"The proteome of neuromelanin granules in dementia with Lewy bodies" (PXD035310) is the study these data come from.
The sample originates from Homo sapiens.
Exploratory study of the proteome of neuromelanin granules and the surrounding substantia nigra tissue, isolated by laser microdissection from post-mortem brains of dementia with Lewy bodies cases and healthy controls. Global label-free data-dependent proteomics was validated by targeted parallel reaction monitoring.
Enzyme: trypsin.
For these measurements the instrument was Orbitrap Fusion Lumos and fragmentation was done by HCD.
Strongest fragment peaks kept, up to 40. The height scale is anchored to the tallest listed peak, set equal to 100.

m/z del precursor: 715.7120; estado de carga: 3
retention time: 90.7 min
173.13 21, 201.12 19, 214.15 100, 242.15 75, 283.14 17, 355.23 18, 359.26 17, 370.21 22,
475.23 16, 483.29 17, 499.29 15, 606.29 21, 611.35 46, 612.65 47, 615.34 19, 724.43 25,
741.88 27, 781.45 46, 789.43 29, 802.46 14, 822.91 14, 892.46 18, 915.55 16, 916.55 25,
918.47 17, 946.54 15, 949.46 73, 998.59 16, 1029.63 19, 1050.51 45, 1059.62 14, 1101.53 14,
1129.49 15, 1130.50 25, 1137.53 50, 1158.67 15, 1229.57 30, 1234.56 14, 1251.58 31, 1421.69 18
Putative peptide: (cam)-AILQQLGLNSTC(cam)DDSILVK
Reliability: 70%
Lower-ranked matches: something else [30%]
Neutral mass: 2144.114 Da
Fragment ions:
y3 +LVK 359.26
y7 789.43
y8 +C(cam) 949.46
y8++ 475.23
y9 +T 1050.51
y10 +S 1137.53
y11 +N 1251.58
y13 +GL 1421.69
b2 +(cam)-AI 242.15
b3 +L 355.23
b4 +Q 483.29
b5 +Q 611.35
b6 +L 724.43
b7 +G 781.45
y11-NH3 1234.56
y15-H2O++ 822.91
a2 214.15
int(SI-CO) 173.13
int(SI) 201.12
int(LQQ) 370.21